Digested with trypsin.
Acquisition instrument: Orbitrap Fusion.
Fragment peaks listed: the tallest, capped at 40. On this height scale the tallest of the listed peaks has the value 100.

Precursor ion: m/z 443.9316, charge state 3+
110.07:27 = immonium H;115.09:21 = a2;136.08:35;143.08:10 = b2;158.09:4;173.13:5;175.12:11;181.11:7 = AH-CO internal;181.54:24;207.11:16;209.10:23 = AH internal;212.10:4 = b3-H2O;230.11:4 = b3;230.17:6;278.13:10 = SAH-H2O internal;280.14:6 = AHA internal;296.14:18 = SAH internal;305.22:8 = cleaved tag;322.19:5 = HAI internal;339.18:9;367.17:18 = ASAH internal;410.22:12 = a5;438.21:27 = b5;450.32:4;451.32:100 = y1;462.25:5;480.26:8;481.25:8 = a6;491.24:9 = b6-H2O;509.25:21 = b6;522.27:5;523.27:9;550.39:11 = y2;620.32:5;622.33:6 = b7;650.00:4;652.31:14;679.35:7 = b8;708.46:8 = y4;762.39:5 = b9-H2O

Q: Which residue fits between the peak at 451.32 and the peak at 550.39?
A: Measured gap 99.07 versus residue mass 99.07: a match to valine (V).

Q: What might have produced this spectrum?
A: AASAHAIGTVK[TMTpro]
Assignment confidence: high
Other candidates: none